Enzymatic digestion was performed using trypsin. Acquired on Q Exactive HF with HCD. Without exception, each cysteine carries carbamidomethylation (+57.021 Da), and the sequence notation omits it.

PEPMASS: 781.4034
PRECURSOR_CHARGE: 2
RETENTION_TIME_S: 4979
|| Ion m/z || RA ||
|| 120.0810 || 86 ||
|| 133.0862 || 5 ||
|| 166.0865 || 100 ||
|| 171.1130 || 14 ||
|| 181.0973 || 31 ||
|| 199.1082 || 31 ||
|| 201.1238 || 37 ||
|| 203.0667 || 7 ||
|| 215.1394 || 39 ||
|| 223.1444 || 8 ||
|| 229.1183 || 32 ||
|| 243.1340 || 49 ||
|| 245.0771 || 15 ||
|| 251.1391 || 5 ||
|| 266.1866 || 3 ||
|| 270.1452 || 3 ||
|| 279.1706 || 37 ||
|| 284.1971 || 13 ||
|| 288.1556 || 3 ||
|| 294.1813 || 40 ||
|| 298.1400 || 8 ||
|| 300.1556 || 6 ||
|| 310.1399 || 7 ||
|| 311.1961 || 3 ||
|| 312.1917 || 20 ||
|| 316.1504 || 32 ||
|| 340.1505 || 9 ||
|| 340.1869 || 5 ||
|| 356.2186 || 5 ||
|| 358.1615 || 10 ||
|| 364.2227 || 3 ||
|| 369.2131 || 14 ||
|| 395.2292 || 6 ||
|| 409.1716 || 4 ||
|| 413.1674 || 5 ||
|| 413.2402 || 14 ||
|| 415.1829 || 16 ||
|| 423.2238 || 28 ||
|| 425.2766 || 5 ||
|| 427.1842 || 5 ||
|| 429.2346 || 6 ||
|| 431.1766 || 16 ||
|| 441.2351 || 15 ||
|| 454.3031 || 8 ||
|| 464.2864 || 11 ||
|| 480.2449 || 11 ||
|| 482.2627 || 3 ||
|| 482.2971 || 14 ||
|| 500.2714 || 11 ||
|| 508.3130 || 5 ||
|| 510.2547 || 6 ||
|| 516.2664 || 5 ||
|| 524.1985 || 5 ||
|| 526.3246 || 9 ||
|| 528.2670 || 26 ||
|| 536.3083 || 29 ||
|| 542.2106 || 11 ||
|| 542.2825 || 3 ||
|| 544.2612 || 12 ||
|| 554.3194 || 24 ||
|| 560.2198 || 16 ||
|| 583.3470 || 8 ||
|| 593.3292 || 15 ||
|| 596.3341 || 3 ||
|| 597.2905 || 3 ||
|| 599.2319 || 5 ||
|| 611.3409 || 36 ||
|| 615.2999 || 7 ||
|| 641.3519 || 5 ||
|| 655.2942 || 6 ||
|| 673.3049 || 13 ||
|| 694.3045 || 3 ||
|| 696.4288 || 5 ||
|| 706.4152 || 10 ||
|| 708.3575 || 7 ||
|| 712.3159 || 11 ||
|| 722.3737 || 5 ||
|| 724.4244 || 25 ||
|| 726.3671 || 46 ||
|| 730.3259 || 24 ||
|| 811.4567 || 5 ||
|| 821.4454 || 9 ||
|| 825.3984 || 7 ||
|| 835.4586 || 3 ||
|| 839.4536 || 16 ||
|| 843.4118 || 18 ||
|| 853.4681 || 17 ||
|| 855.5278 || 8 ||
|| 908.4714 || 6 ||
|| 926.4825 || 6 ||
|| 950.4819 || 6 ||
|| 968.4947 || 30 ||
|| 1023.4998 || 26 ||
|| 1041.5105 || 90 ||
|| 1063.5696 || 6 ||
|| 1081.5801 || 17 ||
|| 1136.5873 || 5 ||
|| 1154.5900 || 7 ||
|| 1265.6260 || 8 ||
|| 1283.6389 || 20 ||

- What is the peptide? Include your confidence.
  LEPTIGLEDLSDLF, confident

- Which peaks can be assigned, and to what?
  166.0865 (y1) | 120.0810 (immonium F) | 243.1340 (b2) | 215.1394 (a2) | 201.1238 (internal-LS) | 279.1706 (y2) | 611.3409 (b6) | 316.1504 (internal-DLS) | 229.1183 (internal-DL) | 181.0973 (internal-PT-H2O) | 199.1082 (internal-PT) | 968.4947 (b9) | 536.3083 (b5-H2O) | 423.2238 (b4-H2O) | 724.4244 (b7) | 554.3194 (b5) | 1283.6389 (b12) | 312.1917 (a3) | 1081.5801 (b10) | 853.4681 (b8) | 431.1766 (internal-DLSD) | 415.1829 (internal-GLED) | 245.0771 (internal-ED) | 593.3292 (b6-H2O) | 441.2351 (b4) | 482.2971 (internal-PTIGL) | 413.2402 (a4) | 171.1130 (internal-IG) | 369.2131 (internal-PTIG) | 284.1971 (internal-IGL) | 706.4152 (b7-H2O) | 358.1615 (internal-LED) | 526.3246 (a5) | 340.1505 (internal-LED-H2O) | 298.1400 (internal-DLS-H2O) | 1265.6260 (b12-H2O) | 583.3470 (a6) | 203.0667 (internal-SD) | 300.1556 (internal-GLE) | 950.4819 (b9-H2O) | 429.2346 (internal-LSDL) | 1063.5696 (b10-H2O) | 340.1869 (b3) | 696.4288 (a7) | 835.4586 (b8-H2O)